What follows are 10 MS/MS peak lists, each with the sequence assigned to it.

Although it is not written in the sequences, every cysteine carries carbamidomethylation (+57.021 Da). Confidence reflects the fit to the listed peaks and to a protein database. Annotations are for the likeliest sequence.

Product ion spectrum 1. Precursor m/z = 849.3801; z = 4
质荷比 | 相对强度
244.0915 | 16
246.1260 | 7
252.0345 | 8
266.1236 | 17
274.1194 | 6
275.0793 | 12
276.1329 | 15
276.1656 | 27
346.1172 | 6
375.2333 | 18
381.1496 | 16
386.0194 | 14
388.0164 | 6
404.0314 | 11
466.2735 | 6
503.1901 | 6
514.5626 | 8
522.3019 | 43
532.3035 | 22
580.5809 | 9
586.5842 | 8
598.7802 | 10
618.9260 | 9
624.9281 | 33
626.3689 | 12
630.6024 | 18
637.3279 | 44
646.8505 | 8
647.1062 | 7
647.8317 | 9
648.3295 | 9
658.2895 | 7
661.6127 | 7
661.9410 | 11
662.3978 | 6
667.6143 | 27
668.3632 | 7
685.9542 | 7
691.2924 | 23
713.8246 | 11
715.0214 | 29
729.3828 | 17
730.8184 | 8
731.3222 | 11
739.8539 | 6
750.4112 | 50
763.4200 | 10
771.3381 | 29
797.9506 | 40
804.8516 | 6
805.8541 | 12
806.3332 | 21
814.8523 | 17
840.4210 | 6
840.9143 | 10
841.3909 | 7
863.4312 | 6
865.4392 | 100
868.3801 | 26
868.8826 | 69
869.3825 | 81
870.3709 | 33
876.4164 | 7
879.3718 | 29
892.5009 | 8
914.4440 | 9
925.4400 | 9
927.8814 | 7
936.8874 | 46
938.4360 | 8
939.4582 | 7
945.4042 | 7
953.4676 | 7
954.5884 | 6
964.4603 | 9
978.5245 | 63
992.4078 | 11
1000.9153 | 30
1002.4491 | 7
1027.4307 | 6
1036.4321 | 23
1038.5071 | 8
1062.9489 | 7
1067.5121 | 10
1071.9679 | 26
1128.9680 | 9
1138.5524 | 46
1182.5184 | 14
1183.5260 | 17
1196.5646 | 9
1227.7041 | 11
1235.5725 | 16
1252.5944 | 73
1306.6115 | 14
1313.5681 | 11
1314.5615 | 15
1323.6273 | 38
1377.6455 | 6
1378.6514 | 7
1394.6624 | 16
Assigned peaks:
QD internal 244.0915
CL-CO internal 246.1260
b2 266.1236
CL internal 274.1194
NC internal 275.0793
y2 276.1656
DTE internal 346.1172
y3 375.2333
b3 381.1496
NCLD internal 503.1901
b14(3+) 514.5626
y4 522.3019
b16(3+) 586.5842
b11(2+) 598.7802
b17(3+) 624.9281
y5 637.3279
b18(3+) 667.6143
b19(3+) 691.2924
b13(2+) 713.8246
y6 750.4112
b14(2+) 771.3381
b15-H2O(2+) 805.8541
b22(3+) 806.3332
b15(2+) 814.8523
y7 865.4392
b16-H2O(2+) 870.3709
b16(2+) 879.3718
b17-H2O(2+) 927.8814
b17(2+) 936.8874
b8 953.4676
y8 978.5245
b18-NH3(2+) 992.4078
b18(2+) 1000.9153
b19-H2O(2+) 1027.4307
b19(2+) 1036.4321
b20-H2O(2+) 1062.9489
b21(2+) 1128.9680
y9 1138.5524
y10-NH3 1235.5725
y10 1252.5944
y11-NH3 1306.6115
y11 1323.6273
y12-NH3 1377.6455
y12-NH3 iso1 1378.6514
y12 1394.6624
Candidate: HQDGHKLHGADTEDSEDQAANCLDLDFVTR, confident
Formula: C139H212N44O54S
Precursor error: -0.1 ppm
Protein: Myb-binding protein 1A (Mybbp1a, Q7TPV4)
Observed mass: 3393.491 Da
Order not shown by the fragments: H1-Q2, G4-H8, G9-D11, T12-E13, T29-R30

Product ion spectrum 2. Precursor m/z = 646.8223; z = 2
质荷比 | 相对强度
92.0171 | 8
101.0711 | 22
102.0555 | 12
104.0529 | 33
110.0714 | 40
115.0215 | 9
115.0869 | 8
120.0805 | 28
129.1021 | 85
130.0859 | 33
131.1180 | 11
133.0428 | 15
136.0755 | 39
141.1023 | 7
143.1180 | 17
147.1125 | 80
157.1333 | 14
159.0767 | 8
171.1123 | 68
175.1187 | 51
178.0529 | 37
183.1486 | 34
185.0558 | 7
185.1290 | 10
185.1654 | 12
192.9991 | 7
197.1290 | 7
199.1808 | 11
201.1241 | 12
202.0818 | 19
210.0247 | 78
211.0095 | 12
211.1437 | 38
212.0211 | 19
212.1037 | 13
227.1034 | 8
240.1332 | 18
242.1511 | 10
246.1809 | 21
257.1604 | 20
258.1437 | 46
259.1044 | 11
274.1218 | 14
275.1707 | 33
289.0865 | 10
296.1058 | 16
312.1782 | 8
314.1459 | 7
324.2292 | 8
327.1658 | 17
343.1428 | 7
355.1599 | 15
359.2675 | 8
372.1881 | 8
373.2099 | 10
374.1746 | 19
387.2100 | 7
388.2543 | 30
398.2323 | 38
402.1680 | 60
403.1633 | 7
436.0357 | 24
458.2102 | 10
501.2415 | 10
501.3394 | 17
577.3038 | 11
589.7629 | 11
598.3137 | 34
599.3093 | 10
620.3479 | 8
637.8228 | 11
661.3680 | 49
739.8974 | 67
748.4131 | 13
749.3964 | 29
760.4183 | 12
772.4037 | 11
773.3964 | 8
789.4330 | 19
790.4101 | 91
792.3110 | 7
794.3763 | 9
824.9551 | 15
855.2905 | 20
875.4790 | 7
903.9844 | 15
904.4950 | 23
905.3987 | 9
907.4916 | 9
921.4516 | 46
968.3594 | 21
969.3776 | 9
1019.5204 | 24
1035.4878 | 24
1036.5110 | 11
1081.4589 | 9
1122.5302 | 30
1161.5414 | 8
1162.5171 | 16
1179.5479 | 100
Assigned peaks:
imm Q 101.0711
imm E 102.0555
imm M 104.0529
y1-H2O 129.1021
y1-NH3 130.0859
imm C(cam) 133.0428
a2 143.1180
y1 147.1125
b2 171.1123
b3-H2O 240.1332
y2-H2O 257.1604
b3 258.1437
GSN internal 259.1044
y2 275.1707
b4-NH3 355.1599
b4 372.1881
CLL internal 387.2100
y3 388.2543
ECL internal 403.1633
y4 501.3394
y5 661.3680
y6-H2O 772.4037
y6-H2O iso1 773.3964
y6 790.4101
y7 921.4516
y8 1035.4878
y9 1122.5302
y10-H2O 1161.5414
y10-NH3 1162.5171
y10 1179.5479
Candidate: IGSNMECLLQK, confident
Formula: C53H93N15O18S2
Precursor error: +2.8 ppm
Protein: Protein TASOR (Tasor, Q69ZR9)
Observed mass: 1291.630 Da
Order not shown by the fragments: none

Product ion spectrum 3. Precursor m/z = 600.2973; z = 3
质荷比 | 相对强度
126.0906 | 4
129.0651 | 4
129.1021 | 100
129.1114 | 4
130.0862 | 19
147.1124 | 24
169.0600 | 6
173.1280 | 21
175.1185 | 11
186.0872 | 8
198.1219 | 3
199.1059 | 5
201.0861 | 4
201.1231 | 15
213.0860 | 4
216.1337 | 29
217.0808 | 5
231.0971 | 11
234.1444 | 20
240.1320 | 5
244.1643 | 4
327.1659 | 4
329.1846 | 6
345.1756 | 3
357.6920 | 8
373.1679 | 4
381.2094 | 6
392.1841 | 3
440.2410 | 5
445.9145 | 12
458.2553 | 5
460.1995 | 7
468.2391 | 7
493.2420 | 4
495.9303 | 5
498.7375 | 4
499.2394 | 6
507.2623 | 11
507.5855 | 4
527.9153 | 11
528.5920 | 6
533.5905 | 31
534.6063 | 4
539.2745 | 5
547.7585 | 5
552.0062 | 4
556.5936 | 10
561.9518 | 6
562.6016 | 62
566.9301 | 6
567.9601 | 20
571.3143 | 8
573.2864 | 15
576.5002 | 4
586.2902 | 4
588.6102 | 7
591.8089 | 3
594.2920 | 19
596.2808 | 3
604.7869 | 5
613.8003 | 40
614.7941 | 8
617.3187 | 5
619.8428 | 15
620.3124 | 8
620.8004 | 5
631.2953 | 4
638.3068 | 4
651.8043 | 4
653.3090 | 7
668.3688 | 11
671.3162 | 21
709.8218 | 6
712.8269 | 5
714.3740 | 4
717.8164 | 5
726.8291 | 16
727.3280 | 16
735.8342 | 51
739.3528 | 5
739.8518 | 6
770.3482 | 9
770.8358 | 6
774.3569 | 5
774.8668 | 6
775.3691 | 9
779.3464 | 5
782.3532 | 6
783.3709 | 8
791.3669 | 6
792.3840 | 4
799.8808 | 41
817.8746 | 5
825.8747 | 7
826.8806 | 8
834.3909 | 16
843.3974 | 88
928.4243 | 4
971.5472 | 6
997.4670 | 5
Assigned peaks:
y1-H2O 129.1021
imm R 129.1114
y1-NH3 130.0862
y1 147.1124
a2 173.1280
NA internal 186.0872
b2 201.1231
y2-H2O 216.1337
y2 234.1444
y6(2+) 327.1659
SKE internal 345.1756
KED internal 373.1679
y3 381.2094
b4 458.2553
SKED internal 460.1995
y4 468.2391
y13(3+) 533.5905
y14(3+) 562.6016
b5 573.2864
prec-H2O(3+) 594.2920
y10(2+) 613.8003
y11(2+) 671.3162
y12-H2O(2+) 726.8291
y12-NH3(2+) 727.3280
y12(2+) 735.8342
b13-H2O(2+) 774.3569
b13-H2O(2+) iso1 774.8668
b13-H2O(2+) iso2 775.3691
b13(2+) 783.3709
y13-NH3(2+) 791.3669
y13(2+) 799.8808
b14-H2O(2+) 817.8746
b14(2+) 826.8806
y14-H2O(2+) 834.3909
y14(2+) 843.3974
Candidate: ISKEDCRKENASFSK, confident
Formula: C74H123N23O27S
Precursor error: +1.2 ppm
Protein: BCLAF1 and THRAP3 family member 3 (Bclaf3, A2AG58)
Observed mass: 1797.870 Da
Order not shown by the fragments: C6-E9, N10-A11

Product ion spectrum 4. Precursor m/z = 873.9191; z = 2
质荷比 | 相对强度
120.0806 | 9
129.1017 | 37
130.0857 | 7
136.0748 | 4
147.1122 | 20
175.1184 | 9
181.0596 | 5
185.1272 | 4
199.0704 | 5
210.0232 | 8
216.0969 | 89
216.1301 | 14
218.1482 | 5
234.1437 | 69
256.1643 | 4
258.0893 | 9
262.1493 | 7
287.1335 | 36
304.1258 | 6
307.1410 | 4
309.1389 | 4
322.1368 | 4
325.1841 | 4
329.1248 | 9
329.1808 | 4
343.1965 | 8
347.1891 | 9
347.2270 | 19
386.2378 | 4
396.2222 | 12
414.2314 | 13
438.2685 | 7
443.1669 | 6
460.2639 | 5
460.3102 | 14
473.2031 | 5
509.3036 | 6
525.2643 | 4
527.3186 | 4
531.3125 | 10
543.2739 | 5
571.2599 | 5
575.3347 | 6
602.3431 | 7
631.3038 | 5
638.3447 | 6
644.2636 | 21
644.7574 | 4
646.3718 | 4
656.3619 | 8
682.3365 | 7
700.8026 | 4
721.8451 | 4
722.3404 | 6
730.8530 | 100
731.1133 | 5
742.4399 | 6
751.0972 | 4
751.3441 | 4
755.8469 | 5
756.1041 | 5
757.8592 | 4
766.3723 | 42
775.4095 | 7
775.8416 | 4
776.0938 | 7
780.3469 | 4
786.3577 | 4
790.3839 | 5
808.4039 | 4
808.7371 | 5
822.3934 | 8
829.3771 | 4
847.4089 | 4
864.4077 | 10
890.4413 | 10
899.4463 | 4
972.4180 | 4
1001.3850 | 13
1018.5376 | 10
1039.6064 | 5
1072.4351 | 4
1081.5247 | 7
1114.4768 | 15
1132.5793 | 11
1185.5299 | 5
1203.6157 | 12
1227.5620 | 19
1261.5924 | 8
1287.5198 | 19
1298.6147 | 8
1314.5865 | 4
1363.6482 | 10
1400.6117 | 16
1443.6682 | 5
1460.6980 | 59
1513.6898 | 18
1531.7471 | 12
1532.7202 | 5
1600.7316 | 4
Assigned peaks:
y1-H2O 129.1017
y1-NH3 130.0857
y1 147.1122
b2-NH3 199.0704
b2 216.0969
y2-H2O 216.1301
y2 234.1437
PC internal 258.0893
b3 287.1335
APC internal 329.1248
y3 347.2270
PCAN internal 443.1669
y4 460.3102
PCANK internal 571.2599
y5 575.3347
b12(2+) 644.2636
b12(2+) iso1 644.7574
y6 646.3718
b13(2+) 700.8026
y13-H2O(2+) 721.8451
y13-NH3(2+) 722.3404
y13(2+) 730.8530
y14-NH3(2+) 757.8592
y14(2+) 766.3723
y7 775.4095
y8 890.4413
b9 972.4180
y9 1018.5376
y10 1132.5793
y11 1203.6157
b12 1287.5198
y12 1363.6482
b13 1400.6117
y13-NH3 1443.6682
y13 1460.6980
b14 1513.6898
y14 1531.7471
b15 1600.7316
Candidate: SQAPCANKDEADLISK, confident
Formula: C71H119N21O28S
Precursor error: -1.0 ppm
Protein: Transmembrane protein 209 (Tmem209, Q8BRG8)
Observed mass: 1745.824 Da
Order not shown by the fragments: S1-Q2

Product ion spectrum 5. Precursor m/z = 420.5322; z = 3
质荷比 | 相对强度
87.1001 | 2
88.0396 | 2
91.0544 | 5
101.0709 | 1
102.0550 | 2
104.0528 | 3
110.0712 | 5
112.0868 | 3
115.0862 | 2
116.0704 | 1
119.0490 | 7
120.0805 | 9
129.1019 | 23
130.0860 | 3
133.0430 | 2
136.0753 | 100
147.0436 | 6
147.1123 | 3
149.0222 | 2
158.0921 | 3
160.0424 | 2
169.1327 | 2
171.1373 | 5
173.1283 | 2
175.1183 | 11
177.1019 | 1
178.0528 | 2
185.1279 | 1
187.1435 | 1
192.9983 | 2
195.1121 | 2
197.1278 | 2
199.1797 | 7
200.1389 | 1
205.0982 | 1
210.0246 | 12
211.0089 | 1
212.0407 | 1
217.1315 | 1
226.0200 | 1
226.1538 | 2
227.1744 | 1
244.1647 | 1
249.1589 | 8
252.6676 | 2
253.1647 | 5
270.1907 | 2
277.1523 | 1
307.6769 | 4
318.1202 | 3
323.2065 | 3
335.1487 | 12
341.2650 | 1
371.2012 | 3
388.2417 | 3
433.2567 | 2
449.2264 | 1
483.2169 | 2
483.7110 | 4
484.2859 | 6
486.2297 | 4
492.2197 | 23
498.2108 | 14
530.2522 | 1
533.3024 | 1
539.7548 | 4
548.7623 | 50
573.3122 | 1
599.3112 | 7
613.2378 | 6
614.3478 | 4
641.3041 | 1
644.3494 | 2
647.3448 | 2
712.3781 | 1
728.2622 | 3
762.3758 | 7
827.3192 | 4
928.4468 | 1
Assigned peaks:
imm D 88.0396
imm R-NH3 112.0868
imm C(cam) 133.0430
imm Y 136.0753
y1-NH3 158.0921
y1 175.1183
b3(2+) 217.1315
a2 249.1589
LR internal 270.1907
b2 277.1523
y2-NH3 318.1202
y2 335.1487
RVD internal 371.2012
b3 433.2567
y7-H2O(2+) 483.2169
y7-NH3(2+) 483.7110
LRVD internal 484.2859
RVDD internal 486.2297
y7(2+) 492.2197
y3 498.2108
y8-H2O(2+) 539.7548
y8(2+) 548.7623
y4 613.2378
b5 647.3448
y5 728.2622
b6 762.3758
Candidate: YLRVDDYCR, confident
Formula: C54H82N16O17S
Precursor error: -1.3 ppm
Protein: Nuclear receptor coactivator 5 (Ncoa5, Q91W39)
Observed mass: 1258.575 Da
Order not shown by the fragments: none

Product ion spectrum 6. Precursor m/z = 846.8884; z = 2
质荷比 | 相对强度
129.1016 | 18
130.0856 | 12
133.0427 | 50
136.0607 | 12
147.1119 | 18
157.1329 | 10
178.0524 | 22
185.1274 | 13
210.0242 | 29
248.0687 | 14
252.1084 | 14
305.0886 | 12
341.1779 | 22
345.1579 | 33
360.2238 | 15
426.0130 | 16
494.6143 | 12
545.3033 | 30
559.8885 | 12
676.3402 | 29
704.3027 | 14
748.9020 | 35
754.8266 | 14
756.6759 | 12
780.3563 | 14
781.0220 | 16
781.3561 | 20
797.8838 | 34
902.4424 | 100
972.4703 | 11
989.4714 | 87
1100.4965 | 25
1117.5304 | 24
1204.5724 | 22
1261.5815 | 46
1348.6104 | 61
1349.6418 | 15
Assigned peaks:
y1-H2O 129.1016
y1-NH3 130.0856
imm C(cam) 133.0427
y1 147.1119
a2 157.1329
b2 185.1274
CS internal 248.0687
CSG internal 305.0886
b3 345.1579
y3 360.2238
y5 545.3033
y6 676.3402
b7 704.3027
y14(2+) 754.8266
y8 902.4424
y9 989.4714
y10-NH3 1100.4965
y10 1117.5304
y11 1204.5724
y12 1261.5815
y13 1348.6104
Candidate: LACSGSQSPEMGQNVK, confident
Formula: C67H113N21O26S2
Precursor error: +0.9 ppm
Protein: Transcription initiation factor TFIID subunit 4B (Taf4b, G5E8Z2)
Observed mass: 1691.762 Da
Order not shown by the fragments: L1-A2, P9-E10, G12-Q13, N14-V15

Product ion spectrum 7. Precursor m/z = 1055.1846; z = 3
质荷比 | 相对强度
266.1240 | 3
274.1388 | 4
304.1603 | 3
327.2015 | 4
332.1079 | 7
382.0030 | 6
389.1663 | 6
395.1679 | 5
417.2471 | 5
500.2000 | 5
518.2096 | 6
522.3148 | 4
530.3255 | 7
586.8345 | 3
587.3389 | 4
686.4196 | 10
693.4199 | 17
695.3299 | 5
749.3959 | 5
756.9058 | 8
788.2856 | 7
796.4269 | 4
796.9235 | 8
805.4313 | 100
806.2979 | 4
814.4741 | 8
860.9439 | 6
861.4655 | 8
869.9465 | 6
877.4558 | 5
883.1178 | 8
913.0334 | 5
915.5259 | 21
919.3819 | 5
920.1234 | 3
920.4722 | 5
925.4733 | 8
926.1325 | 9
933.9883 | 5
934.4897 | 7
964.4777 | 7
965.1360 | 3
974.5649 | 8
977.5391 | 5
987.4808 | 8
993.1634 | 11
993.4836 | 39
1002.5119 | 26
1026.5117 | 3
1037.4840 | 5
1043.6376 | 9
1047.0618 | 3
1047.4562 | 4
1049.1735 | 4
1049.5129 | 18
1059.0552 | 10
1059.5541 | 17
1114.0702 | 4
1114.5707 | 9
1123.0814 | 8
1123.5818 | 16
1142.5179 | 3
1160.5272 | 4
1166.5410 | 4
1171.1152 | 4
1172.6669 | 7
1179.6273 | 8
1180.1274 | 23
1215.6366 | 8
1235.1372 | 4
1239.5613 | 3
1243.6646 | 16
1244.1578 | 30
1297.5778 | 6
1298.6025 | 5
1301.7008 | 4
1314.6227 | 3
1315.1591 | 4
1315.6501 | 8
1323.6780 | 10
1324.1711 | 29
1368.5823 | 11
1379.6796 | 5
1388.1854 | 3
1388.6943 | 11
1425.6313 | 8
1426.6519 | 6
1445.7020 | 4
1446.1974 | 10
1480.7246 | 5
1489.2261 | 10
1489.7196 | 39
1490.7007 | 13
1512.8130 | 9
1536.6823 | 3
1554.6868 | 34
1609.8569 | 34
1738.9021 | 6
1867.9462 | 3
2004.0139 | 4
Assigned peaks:
HQ internal 266.1240
b3 274.1388
y2 304.1603
SDE internal 332.1079
b4 389.1663
HQE internal 395.1679
y3 417.2471
b5-H2O 500.2000
b5 518.2096
y9(2+) 522.3148
y4 530.3255
y10(2+) 586.8345
y10(2+) iso1 587.3389
y6 686.4196
PPNEEK internal 695.3299
y13(2+) 756.9058
b8-H2O 788.2856
y14-H2O(2+) 796.4269
y14-NH3(2+) 796.9235
y14(2+) 805.4313
b8 806.2979
y7 814.4741
y15-H2O(2+) 860.9439
y15(2+) 869.9465
y8 915.5259
b9 919.3819
y16-NH3(2+) 925.4733
y16(2+) 933.9883
y16(2+) iso1 934.4897
y17(2+) 1002.5119
b10 1047.4562
prec-H2O(3+) 1049.1735
prec-NH3(3+) 1049.5129
y18(2+) 1059.0552
y18(2+) iso1 1059.5541
y19-H2O(2+) 1114.0702
y19-NH3(2+) 1114.5707
y19(2+) 1123.0814
y19(2+) iso1 1123.5818
b11-H2O 1142.5179
b11 1160.5272
b21-H2O(2+) 1166.5410
y20-NH3(2+) 1171.1152
y10 1172.6669
y20(2+) 1179.6273
y22-NH3(2+) 1235.1372
b22(2+) 1239.5613
y22(2+) 1243.6646
y22(2+) iso1 1244.1578
b12 1297.5778
b12 iso1 1298.6025
y11 1301.7008
y23-NH3(2+) 1315.1591
y23-NH3(2+) iso1 1315.6501
y23(2+) 1323.6780
y23(2+) iso1 1324.1711
y24-NH3(2+) 1379.6796
y24(2+) 1388.1854
b13 1425.6313
b13 iso1 1426.6519
y25(2+) 1445.7020
y25(2+) iso1 1446.1974
y26-NH3(2+) 1480.7246
y26(2+) 1489.2261
y13 1512.8130
b14-H2O 1536.6823
b14 1554.6868
y14 1609.8569
y15 1738.9021
y17 2004.0139
Candidate: SVSDECGALQIHQEPPNEEKTQGVLLER, confident
Formula: C132H215N39O49S
Precursor error: +2.2 ppm
Protein: Probable ATP-dependent RNA helicase DDX52 (Ddx52, Q8K301)
Observed mass: 3162.532 Da
Order not shown by the fragments: S1-V2, G7-A8, P16-N17, G23-V24, E27-R28

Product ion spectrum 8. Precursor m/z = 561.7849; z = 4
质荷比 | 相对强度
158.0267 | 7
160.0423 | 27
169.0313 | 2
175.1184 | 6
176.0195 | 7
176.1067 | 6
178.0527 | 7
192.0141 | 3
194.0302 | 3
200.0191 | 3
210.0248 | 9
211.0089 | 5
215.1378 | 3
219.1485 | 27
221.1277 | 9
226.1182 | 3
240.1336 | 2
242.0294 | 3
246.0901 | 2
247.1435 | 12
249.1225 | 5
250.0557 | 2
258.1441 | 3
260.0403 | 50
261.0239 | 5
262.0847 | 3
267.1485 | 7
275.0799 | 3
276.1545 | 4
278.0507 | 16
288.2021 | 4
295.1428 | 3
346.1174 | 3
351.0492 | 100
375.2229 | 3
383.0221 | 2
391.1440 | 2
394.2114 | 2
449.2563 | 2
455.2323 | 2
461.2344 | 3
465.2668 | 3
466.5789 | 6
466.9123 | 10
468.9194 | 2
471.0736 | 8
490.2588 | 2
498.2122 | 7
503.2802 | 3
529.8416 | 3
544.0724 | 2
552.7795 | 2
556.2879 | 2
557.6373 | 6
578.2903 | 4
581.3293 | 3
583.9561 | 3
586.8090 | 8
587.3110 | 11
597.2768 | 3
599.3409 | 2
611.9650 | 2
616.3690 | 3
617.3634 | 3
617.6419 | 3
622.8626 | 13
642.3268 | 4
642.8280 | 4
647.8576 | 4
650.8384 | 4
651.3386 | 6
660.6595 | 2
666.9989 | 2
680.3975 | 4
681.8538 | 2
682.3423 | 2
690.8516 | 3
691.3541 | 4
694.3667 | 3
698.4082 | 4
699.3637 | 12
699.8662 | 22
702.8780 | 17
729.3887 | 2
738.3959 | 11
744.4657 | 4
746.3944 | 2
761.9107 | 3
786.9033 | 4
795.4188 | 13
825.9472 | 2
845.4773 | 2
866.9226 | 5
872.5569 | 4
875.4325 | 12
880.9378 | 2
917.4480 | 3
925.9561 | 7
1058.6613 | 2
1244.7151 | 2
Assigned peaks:
a2 219.1485
b2 247.1435
y2-H2O 258.1441
y2 276.1545
CNA internal 346.1174
y3 375.2229
b3 394.2114
y12(3+) 468.9194
y4 503.2802
y15(3+) 583.9561
y5-NH3 599.3409
y5 616.3690
y5 iso1 617.3634
y16(3+) 617.6419
y11(2+) 622.8626
y12-NH3(2+) 694.3667
y12(2+) 702.8780
y13-H2O(2+) 729.3887
y13(2+) 738.3959
y6 744.4657
y14-NH3(2+) 786.9033
y14(2+) 795.4188
y15-NH3(2+) 866.9226
y7 872.5569
y15(2+) 875.4325
y16-NH3(2+) 917.4480
y16(2+) 925.9561
y9 1058.6613
y11 1244.7151
Candidate: VFFTCNACGESVKKIQVEK, confident
Formula: C98H158N26O30S2
Precursor error: +1.2 ppm
Protein: Cell growth-regulating nucleolar protein (Lyar, Q08288)
Observed mass: 2243.110 Da
Order not shown by the fragments: V1-F2, G9-E10, S11-V12, E18-K19

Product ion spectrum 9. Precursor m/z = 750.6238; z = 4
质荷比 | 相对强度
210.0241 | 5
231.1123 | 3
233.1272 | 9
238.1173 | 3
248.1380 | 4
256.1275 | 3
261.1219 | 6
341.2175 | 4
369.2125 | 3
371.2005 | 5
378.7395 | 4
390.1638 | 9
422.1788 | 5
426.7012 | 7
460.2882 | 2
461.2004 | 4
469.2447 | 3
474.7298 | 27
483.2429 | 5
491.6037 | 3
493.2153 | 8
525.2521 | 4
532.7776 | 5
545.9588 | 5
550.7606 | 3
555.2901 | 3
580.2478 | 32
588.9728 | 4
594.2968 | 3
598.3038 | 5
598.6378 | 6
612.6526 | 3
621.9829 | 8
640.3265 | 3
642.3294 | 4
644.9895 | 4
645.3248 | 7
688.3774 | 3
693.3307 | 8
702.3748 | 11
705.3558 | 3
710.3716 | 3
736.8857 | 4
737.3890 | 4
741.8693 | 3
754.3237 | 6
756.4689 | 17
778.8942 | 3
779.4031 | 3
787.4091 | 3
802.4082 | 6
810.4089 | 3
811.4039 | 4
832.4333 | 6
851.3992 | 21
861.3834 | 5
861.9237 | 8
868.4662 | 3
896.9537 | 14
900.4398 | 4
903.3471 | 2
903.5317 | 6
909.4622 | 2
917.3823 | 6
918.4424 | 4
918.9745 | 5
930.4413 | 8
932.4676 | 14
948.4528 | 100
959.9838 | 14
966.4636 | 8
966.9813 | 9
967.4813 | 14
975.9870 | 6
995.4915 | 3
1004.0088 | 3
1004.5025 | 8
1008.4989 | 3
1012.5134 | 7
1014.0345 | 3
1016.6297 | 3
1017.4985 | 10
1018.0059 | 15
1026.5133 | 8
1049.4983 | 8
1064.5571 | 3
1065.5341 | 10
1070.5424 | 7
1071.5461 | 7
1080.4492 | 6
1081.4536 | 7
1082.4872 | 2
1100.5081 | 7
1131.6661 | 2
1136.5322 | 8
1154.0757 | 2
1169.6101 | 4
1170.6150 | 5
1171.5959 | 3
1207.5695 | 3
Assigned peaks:
PY-CO internal 233.1272
PTG-H2O internal 238.1173
PTG internal 256.1275
PY internal 261.1219
PTGI internal 369.2125
b3 371.2005
PYE internal 390.1638
y3 422.1788
PYEA internal 461.2004
y9(2+) 474.7298
y4 493.2153
y10(2+) 525.2521
b13(3+) 555.2901
y5 580.2478
b14(3+) 598.3038
b14(3+) iso1 598.6378
b15(3+) 621.9829
b5 642.3294
y6 693.3307
b11(2+) 702.3748
b13(2+) 832.4333
y8 851.3992
b14(2+) 896.9537
y9-H2O 930.4413
b15(2+) 932.4676
y9 948.4528
b16-H2O(2+) 966.9813
b16-NH3(2+) 967.4813
b16(2+) 975.9870
b17-H2O(2+) 1017.4985
b17-NH3(2+) 1018.0059
b17(2+) 1026.5133
y10 1049.4983
y11 1136.5322
b20(2+) 1154.0757
y12 1207.5695
Candidate: RVDRDILKEMFPYEASTPTGISASCR, confident
Formula: C128H207N37O42S2
Precursor error: +0.7 ppm
Protein: Lamina-associated polypeptide 2, isoforms beta/delta/epsilon/gamma (Tmpo, Q61029)
Observed mass: 2998.466 Da
Order not shown by the fragments: R1-D3, R4-D5, I6-F11, P12-Y13, T19-G20, S24-R26

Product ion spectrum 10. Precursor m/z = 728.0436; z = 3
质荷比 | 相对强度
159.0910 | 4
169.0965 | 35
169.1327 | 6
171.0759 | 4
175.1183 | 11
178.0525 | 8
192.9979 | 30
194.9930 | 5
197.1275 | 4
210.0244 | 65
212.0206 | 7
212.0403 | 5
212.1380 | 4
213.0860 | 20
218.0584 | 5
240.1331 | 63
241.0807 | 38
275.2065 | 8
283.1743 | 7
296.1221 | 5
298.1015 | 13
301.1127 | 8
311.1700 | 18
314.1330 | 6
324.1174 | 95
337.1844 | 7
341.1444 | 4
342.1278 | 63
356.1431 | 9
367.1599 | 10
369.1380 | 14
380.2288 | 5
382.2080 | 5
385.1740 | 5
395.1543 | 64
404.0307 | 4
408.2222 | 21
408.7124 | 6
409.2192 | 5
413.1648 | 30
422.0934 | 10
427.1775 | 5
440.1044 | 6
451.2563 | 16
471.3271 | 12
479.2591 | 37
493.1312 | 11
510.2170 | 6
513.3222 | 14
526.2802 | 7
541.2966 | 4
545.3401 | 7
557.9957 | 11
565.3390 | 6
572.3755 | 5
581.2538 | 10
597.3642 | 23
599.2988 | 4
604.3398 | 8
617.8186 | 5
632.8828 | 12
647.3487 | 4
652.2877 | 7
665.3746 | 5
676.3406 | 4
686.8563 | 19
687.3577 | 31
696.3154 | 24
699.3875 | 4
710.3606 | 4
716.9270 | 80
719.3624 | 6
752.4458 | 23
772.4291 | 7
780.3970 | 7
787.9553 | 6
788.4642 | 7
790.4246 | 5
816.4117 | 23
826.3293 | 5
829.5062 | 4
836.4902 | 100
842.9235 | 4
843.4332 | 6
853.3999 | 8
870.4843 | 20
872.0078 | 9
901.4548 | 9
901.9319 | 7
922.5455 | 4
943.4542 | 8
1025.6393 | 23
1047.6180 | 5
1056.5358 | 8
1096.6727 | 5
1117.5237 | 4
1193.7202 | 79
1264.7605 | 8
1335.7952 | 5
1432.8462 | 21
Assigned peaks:
AP internal 169.0965
PV-CO internal 169.1327
PV internal 197.1275
APA internal 240.1331
b2-H3PO4 241.0807
y2 275.2065
APAA internal 311.1700
PAAP internal 337.1844
b3-H3PO4 342.1278
PAAPA internal 408.2222
PAAPA internal iso1 409.2192
b4-H3PO4 413.1648
b3-H2O 422.0934
b3 440.1044
y4 471.3271
PAAPAA internal 479.2591
b4-H2O 493.1312
b5-H3PO4 510.2170
y9(2+) 513.3222
y5 572.3755
b6-H3PO4 581.2538
y11(2+) 597.3642
y12(2+) 632.8828
b7-H3PO4 652.2877
y14(2+) 716.9270
y15(2+) 752.4458
y7 829.5062
y17(2+) 836.4902
y18(2+) 872.0078
y9 1025.6393
y10 1096.6727
y11 1193.7202
y12 1264.7605
y13 1335.7952
y14 1432.8462
Candidate: (+42.01)-S(+79.97)ETAPAAPAAPAPVEKTPVKK, confident
Formula: C94H157N24O33P
Precursor error: +0.3 ppm
Protein: Histone H1.3 (H1-3, P43277)
Observed mass: 2181.109 Da
Order not shown by the fragments: S1-T3, P5-A6, P13-V14, E15-K16, P18-V19

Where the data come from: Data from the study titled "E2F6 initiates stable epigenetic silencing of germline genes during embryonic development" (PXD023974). The origin of the sample is Mus musculus. The instrument in this experiment was Q Exactive Plus.